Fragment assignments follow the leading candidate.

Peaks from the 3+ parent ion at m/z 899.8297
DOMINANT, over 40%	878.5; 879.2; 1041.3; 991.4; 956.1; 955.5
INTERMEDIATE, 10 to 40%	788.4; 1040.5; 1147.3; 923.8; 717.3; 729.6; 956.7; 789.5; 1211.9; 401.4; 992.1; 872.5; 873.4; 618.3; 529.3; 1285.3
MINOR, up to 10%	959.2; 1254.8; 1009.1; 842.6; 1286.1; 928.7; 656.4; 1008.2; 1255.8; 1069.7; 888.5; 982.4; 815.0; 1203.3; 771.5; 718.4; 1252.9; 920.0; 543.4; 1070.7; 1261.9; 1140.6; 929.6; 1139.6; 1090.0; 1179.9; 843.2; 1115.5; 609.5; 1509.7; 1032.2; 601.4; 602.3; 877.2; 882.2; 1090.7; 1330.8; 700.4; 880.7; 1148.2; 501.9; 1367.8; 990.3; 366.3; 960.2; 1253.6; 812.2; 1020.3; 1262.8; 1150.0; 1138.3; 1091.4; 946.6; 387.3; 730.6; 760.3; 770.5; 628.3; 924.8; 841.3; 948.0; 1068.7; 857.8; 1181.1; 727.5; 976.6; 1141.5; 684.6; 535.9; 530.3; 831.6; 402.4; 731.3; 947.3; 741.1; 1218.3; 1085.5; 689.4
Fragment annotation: 401.4 y3 +PER, 529.3 y4 +K, 729.6 y6 +SL, 842.6 y7 +I, 1069.7 y9 +NL, 1254.8 y11 +NA, 1367.8 y12 +I, 684.6 y12²⁺, 878.5 y16²⁺, 991.4 y19²⁺ +APG, 1040.5 y20²⁺ +V, 1147.3 y22²⁺ +NV, 1211.9 y23²⁺ +E, 1285.3 y24²⁺ +F, 618.3 b5, 717.3 b6 +V, 788.4 b7 +A, 609.5 b12²⁺, 1330.8 b13 +I, 928.7 b18²⁺, 700.4 b6-NH3, 955.5 y8 or y18²⁺, 402.4 y3 iso1, 530.3 y4 iso1, 718.4 b6 iso1, 730.6 y6 iso1, 789.5 b7 iso1, 1255.8 y11 iso1
Candidates, best first:
1. KFENVVAPGGAM[Oxidation]IINANLISLKPER - 0.99
PTMs: oxidation on M12 | Molecular formula: C120H201N33O35S | Monoisotopic mass: 2696.4684 Da | Precursor error: -0.4 ppm | Share of listed intensity explained: 47% | Bond coverage: 15 of 24 | Order not shown by the fragments: N4-V5, P8-G9, G10-M12, N15-A16, N17-L18, S20-L21, P23-R25

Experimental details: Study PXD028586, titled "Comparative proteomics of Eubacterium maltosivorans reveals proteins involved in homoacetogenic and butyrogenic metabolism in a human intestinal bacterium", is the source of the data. Source species: Eubacterium maltosivorans. Sample conditions: material: cells; time: late exponential phase. Proteins were digested with trypsin. Spectra were acquired by CID fragmentation; the instrument was LTQ Orbitrap. Expect fragment mass errors of up to 0.5 m/z.